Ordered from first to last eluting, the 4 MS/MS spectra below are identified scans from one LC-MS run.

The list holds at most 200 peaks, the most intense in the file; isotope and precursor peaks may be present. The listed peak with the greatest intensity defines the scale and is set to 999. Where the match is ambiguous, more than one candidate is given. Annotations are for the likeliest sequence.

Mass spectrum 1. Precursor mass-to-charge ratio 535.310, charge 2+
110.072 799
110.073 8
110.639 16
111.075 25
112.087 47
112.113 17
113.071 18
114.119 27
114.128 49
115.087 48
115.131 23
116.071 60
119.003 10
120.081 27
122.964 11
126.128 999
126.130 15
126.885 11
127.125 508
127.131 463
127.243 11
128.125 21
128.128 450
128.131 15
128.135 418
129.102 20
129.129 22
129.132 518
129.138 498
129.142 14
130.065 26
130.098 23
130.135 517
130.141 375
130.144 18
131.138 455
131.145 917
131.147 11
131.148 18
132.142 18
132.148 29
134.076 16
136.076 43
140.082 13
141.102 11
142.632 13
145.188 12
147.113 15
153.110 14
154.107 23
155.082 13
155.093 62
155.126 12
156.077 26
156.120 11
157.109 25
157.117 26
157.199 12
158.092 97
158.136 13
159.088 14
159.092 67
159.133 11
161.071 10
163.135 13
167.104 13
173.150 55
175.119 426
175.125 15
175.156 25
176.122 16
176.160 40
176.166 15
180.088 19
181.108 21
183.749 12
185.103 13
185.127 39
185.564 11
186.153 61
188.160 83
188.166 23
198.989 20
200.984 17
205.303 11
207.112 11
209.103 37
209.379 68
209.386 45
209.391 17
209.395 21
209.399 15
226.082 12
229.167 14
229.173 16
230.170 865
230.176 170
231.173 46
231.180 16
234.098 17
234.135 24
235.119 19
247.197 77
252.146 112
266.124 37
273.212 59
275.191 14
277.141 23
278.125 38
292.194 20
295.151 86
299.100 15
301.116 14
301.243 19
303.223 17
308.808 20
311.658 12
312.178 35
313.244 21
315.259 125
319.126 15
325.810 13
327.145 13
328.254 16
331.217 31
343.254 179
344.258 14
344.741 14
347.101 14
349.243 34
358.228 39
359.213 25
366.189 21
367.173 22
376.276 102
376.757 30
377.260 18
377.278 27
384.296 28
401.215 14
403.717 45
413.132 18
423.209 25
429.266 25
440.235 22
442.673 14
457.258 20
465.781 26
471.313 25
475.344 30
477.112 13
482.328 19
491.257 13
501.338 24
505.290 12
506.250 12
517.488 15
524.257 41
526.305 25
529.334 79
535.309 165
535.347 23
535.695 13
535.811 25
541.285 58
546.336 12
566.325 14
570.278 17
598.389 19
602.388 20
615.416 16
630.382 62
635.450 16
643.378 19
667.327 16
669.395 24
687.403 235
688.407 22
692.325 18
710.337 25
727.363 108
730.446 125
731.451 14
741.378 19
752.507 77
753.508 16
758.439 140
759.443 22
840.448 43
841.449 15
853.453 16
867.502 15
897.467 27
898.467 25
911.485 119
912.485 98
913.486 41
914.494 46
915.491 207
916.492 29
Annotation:
| m/z | ion |
|---|---|
| 175.12 | y1 |
| 312.18 | y2 |
| 440.24 | y4 |
| 541.29 | y5 |
| 727.36 | y6 |
| 343.25 | b1 |
| 529.33 | b2 |
| 630.38 | b3 |
| 687.40 | b4 |
| 758.44 | b5 |
| 157.11 | y1-H2O |
| 158.09 | y1-NH3 |
| 295.15 | y2-NH3 |
| 366.19 | y3-NH3 |
| 423.21 | y4-NH3 |
| 524.26 | y5-NH3 |
| 710.34 | y6-NH3 |
| 669.40 | b4-H2O |
| 315.26 | a1 |
| 501.34 | a2 |
| 602.39 | a3 |
| 730.45 | a5 |
| 526.31 | precursor-H2O++ |
| 535.31 | precursor++ |
| 181.11 | internal-AH-CO |
| 209.10 | internal-AH |
| 266.12 | internal-GAH |
| 367.17 | internal-TGAH |
| 110.07 | immonium H |
| 112.09 | immonium R-NH3 |
| 159.09 | immonium W |
| 230.17 | cleaved tag |
| 126.13 | tag reporter |
| 126.13 | tag reporter |
| 127.13 | tag reporter |
| 127.13 | tag reporter |
| 128.13 | tag reporter |
| 128.13 | tag reporter |
| 128.13 | tag reporter |
| 128.14 | tag reporter |
| 129.13 | tag reporter |
| 129.13 | tag reporter |
| 129.14 | tag reporter |
| 129.14 | tag reporter |
| 130.14 | tag reporter |
| 130.14 | tag reporter |
| 130.14 | tag reporter |
| 131.14 | tag reporter |
| 131.15 | tag reporter |
| 131.15 | tag reporter |
| 131.15 | tag reporter |
| 111.08 | immonium H isotope |
| 176.12 | y1 isotope |
| 231.17 | cleaved tag isotope |
| 344.26 | b1 isotope |
| 535.81 | precursor++ isotope |
| 688.41 | b4 isotope |
| 731.45 | a5 isotope |
| 759.44 | b5 isotope |
Proposed peptides: {"(+229.16)-LWTGAHR": "confident"}

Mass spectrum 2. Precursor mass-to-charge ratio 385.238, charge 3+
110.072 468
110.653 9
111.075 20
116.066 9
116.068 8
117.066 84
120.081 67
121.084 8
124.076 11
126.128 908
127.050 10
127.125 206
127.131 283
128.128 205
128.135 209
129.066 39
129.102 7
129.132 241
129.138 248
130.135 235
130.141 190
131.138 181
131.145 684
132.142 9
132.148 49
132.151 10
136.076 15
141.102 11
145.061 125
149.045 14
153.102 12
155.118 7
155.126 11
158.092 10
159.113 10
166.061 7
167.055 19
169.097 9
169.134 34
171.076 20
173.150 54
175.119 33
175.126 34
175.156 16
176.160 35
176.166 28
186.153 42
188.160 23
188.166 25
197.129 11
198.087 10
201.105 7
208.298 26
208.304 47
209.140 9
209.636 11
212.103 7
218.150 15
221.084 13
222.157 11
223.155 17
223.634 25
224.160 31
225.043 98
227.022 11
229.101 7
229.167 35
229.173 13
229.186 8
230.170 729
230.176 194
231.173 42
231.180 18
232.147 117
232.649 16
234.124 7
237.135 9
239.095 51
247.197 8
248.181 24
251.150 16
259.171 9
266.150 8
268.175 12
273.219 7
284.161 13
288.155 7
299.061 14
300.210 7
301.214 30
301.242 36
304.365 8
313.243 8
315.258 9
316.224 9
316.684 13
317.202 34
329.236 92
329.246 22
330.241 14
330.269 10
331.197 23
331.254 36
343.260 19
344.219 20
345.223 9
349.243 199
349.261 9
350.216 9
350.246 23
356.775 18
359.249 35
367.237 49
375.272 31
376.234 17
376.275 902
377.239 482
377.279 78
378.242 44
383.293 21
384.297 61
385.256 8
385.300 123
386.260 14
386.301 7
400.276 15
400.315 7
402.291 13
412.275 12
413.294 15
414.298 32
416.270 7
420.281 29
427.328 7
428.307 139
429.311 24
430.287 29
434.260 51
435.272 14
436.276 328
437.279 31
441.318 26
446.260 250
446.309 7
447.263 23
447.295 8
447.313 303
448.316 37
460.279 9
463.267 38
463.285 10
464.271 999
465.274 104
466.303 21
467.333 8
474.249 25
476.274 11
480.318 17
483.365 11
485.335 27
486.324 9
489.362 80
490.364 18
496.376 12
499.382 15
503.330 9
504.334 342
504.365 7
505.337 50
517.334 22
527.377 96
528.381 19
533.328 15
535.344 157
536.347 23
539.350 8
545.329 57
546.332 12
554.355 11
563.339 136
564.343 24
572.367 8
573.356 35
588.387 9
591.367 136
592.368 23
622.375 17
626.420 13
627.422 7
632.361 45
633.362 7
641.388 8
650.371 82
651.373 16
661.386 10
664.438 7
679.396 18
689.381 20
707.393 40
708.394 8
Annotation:
| m/z | ion |
|---|---|
| 376.28 | y1 |
| 447.31 | y2 |
| 224.16 | y2++ |
| 504.33 | y3 |
| 591.37 | y4 |
| 377.24 | b1 |
| 464.27 | b2 |
| 563.34 | b3 |
| 650.37 | b4 |
| 707.39 | b5 |
| 359.25 | y1-NH3 |
| 430.29 | y2-NH3 |
| 486.32 | y3-H2O |
| 573.36 | y4-H2O |
| 446.26 | b2-H2O |
| 545.33 | b3-H2O |
| 632.36 | b4-H2O |
| 689.38 | b5-H2O |
| 349.24 | a1 |
| 436.28 | a2 |
| 535.34 | a3 |
| 622.38 | a4 |
| 679.40 | a5 |
| 117.07 | internal-SG-CO |
| 127.05 | internal-SG-H2O |
| 129.07 | internal-GA |
| 145.06 | internal-SG |
| 120.08 | immonium F |
| 230.17 | cleaved tag |
| 126.13 | tag reporter |
| 127.13 | tag reporter |
| 127.13 | tag reporter |
| 128.13 | tag reporter |
| 128.14 | tag reporter |
| 129.13 | tag reporter |
| 129.14 | tag reporter |
| 130.14 | tag reporter |
| 130.14 | tag reporter |
| 131.14 | tag reporter |
| 131.15 | tag reporter |
| 121.08 | immonium F isotope |
| 132.14 | tag reporter isotope |
| 132.15 | tag reporter isotope |
| 231.17 | cleaved tag isotope |
| 350.25 | a1 isotope |
| 377.28 | y1 isotope |
| 378.24 | b1 isotope |
| 437.28 | a2 isotope |
| 447.26 | b2-H2O isotope |
| 448.32 | y2 isotope |
| 465.27 | b2 isotope |
| 505.34 | y3 isotope |
| 536.35 | a3 isotope |
| 546.33 | b3-H2O isotope |
| 564.34 | b3 isotope |
| 592.37 | y4 isotope |
| 633.36 | b4-H2O isotope |
| 651.37 | b4 isotope |
| 708.39 | b5 isotope |
Proposed peptides: {"(+229.16)-FSVSGAK(+229.16)": "confident"}

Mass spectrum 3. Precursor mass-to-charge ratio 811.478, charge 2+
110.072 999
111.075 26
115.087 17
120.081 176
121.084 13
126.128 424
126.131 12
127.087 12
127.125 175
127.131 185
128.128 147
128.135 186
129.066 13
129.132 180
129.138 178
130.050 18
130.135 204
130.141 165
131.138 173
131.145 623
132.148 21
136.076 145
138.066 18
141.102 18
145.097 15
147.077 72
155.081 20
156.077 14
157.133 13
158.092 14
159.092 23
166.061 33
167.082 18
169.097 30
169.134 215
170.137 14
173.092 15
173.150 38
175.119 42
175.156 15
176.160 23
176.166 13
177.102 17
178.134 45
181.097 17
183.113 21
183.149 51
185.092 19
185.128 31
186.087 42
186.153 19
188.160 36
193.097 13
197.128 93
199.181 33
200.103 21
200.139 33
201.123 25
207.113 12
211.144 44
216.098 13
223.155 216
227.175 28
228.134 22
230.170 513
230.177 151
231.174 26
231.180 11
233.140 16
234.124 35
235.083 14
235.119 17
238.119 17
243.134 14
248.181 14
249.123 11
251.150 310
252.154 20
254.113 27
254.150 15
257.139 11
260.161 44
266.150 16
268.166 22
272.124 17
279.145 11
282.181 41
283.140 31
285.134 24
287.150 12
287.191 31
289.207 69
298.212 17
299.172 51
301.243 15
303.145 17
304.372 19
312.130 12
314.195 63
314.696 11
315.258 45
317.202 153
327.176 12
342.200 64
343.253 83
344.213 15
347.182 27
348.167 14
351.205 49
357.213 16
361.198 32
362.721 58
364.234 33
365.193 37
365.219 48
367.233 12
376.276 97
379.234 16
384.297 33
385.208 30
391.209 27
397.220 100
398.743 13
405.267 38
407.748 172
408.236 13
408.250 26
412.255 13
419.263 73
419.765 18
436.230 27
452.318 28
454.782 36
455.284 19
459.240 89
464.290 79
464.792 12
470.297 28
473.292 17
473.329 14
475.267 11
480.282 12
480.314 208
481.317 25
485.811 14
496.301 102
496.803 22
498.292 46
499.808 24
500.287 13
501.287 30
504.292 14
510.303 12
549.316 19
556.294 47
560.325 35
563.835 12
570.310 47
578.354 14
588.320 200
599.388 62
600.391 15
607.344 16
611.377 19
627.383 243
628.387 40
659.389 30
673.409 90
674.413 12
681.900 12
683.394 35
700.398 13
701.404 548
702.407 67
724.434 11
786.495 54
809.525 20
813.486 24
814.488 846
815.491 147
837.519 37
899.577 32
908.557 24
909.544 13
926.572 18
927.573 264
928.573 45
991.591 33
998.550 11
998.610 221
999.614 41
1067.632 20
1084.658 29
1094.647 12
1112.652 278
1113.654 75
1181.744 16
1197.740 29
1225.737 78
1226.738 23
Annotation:
| m/z | ion |
|---|---|
| 147.08 | y1 |
| 260.16 | y2 |
| 397.22 | y3 |
| 510.30 | y4 |
| 317.20 | b1 |
| 501.29 | b3 |
| 588.32 | b4 |
| 701.40 | b5 |
| 814.49 | b6 |
| 927.57 | b7 |
| 998.61 | b8 |
| 1112.65 | b9 |
| 1225.74 | b10 |
| 681.90 | b11++ |
| 129.07 | y1-H2O |
| 243.13 | y2-NH3 |
| 570.31 | b4-H2O |
| 683.39 | b5-H2O |
| 1094.65 | b9-H2O |
| 289.21 | a1 |
| 473.29 | a3 |
| 560.33 | a4 |
| 673.41 | a5 |
| 786.50 | a6 |
| 899.58 | a7 |
| 1084.66 | a9 |
| 1197.74 | a10 |
| 157.13 | internal-IA-CO |
| 158.09 | internal-AN-CO |
| 167.08 | internal-PS-H2O |
| 183.11 | internal-SL-H2O |
| 185.09 | internal-PS |
| 185.13 | internal-IA |
| 186.09 | internal-AN |
| 199.18 | internal-LL-CO |
| 200.14 | internal-NL-CO |
| 201.12 | internal-SL |
| 223.16 | internal-LH-CO |
| 227.18 | internal-LL |
| 228.13 | internal-NL |
| 251.15 | internal-LH |
| 254.11 | internal-PSS-H2O |
| 272.12 | internal-PSS |
| 298.21 | internal-LIA |
| 299.17 | internal-IAN |
| 364.23 | internal-LHL |
| 365.19 | internal-NLH |
| 385.21 | internal-PSSL |
| 412.26 | internal-LIAN |
| 436.23 | internal-ANLH |
| 498.29 | internal-PSSLL |
| 611.38 | internal-PSSLLI |
| 110.07 | immonium H |
| 230.17 | cleaved tag |
| 126.13 | tag reporter |
| 126.13 | tag reporter |
| 127.13 | tag reporter |
| 127.13 | tag reporter |
| 128.13 | tag reporter |
| 128.14 | tag reporter |
| 129.13 | tag reporter |
| 129.14 | tag reporter |
| 130.14 | tag reporter |
| 130.14 | tag reporter |
| 131.14 | tag reporter |
| 131.15 | tag reporter |
| 111.08 | immonium H isotope |
| 132.15 | tag reporter isotope |
| 231.17 | cleaved tag isotope |
| 252.15 | internal-LH isotope |
| 674.41 | a5 isotope |
| 702.41 | b5 isotope |
| 815.49 | b6 isotope |
| 928.57 | b7 isotope |
| 999.61 | b8 isotope |
| 1113.65 | b9 isotope |
| 1226.74 | b10 isotope |
Proposed peptides: {"(+229.16)-SPSSLLIANLHLQ": "confident"}

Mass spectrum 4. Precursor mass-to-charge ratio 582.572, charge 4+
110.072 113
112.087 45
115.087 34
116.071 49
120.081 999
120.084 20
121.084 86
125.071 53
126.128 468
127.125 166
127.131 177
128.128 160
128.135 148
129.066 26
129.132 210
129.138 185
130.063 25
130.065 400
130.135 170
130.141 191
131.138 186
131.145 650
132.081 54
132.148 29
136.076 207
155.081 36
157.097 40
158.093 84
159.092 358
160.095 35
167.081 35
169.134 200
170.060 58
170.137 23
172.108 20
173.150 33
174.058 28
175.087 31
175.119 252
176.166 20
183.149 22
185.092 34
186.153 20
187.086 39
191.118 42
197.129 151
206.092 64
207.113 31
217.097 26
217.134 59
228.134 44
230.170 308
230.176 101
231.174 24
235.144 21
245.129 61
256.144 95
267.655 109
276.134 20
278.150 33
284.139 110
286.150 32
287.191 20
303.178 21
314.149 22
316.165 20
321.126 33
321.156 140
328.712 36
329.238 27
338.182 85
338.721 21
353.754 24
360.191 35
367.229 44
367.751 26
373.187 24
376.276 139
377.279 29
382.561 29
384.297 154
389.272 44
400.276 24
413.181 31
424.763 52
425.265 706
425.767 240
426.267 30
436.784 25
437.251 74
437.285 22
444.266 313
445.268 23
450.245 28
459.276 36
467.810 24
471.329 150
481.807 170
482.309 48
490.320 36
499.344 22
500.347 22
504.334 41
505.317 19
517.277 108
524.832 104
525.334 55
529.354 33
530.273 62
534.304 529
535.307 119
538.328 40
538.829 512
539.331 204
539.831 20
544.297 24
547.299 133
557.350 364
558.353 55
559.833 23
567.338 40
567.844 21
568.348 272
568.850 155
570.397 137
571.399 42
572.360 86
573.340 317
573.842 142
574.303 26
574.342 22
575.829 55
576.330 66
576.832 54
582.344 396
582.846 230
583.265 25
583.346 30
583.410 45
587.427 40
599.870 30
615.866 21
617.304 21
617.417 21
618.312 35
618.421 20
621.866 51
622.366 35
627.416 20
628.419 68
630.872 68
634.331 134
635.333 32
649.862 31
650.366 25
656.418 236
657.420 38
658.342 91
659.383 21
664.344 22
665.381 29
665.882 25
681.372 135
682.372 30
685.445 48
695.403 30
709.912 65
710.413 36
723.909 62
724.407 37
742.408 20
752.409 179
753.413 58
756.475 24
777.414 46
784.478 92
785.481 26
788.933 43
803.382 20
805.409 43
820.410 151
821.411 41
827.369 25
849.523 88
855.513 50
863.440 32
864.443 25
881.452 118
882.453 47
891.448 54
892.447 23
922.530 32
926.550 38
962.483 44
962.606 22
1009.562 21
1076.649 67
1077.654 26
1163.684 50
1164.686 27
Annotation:
| m/z | ion |
|---|---|
| 175.12 | y1 |
| 338.18 | y2 |
| 437.25 | y3 |
| 534.30 | y4 |
| 267.66 | y4++ |
| 681.37 | y5 |
| 752.41 | y6 |
| 881.45 | y7 |
| 587.43 | b1 |
| 367.75 | b2++ |
| 849.52 | b3 |
| 425.27 | b3++ |
| 962.61 | b4 |
| 481.81 | b4++ |
| 1076.65 | b5 |
| 538.83 | b5++ |
| 1163.68 | b6 |
| 630.87 | b7++ |
| 723.91 | b8++ |
| 158.09 | y1-NH3 |
| 321.16 | y2-NH3 |
| 517.28 | y4-NH3 |
| 664.34 | y5-NH3 |
| 863.44 | y7-H2O |
| 617.30 | y10-H2O++ |
| 573.34 | b6-H2O++ |
| 621.87 | b7-H2O++ |
| 157.10 | internal-SP-CO |
| 167.08 | internal-SP-H2O |
| 169.13 | internal-PV-CO |
| 185.09 | internal-SP |
| 197.13 | internal-PV |
| 217.13 | internal-FP-CO |
| 228.13 | internal-LN |
| 245.13 | internal-FP |
| 256.14 | internal-PW-CO |
| 284.14 | internal-PW |
| 316.17 | internal-AFP |
| 360.19 | internal-PVY |
| 413.18 | internal-PWE |
| 112.09 | immonium R-NH3 |
| 120.08 | immonium F |
| 136.08 | immonium Y |
| 159.09 | immonium W |
| 230.17 | cleaved tag |
| 126.13 | tag reporter |
| 127.13 | tag reporter |
| 127.13 | tag reporter |
| 128.13 | tag reporter |
| 128.14 | tag reporter |
| 129.13 | tag reporter |
| 129.14 | tag reporter |
| 130.14 | tag reporter |
| 130.14 | tag reporter |
| 131.14 | tag reporter |
| 131.15 | tag reporter |
| 121.08 | immonium F isotope |
| 132.15 | tag reporter isotope |
| 160.10 | immonium W isotope |
| 170.14 | internal-PV-CO isotope |
| 231.17 | cleaved tag isotope |
| 425.77 | b3++ isotope |
| 426.27 | b3++ 2nd isotope |
| 482.31 | b4++ isotope |
| 535.31 | y4 isotope |
| 539.33 | b5++ isotope |
| 539.83 | b5++ 2nd isotope |
| 573.84 | b6-H2O++ isotope |
| 574.34 | b6-H2O++ 2nd isotope |
| 622.37 | b7-H2O++ isotope |
| 682.37 | y5 isotope |
| 724.41 | b8++ isotope |
| 753.41 | y6 isotope |
| 864.44 | y7-H2O isotope |
| 882.45 | y7 isotope |
| 1077.65 | b5 isotope |
| 1164.69 | b6 isotope |
Proposed peptides: {"(+229.16)-K(+229.16)FDLNSPWEAFPVYR": "confident"}

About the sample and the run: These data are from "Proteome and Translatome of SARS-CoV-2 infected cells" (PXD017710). Source organism: Homo sapiens. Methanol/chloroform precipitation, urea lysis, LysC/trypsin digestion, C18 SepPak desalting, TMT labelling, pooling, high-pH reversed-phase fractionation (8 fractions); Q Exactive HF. Conditions of this sample: run type: fraction series; material: cells; fraction: 7. Digested with trypsin. Fragmentation by HCD; spectra measured on Q Exactive HF.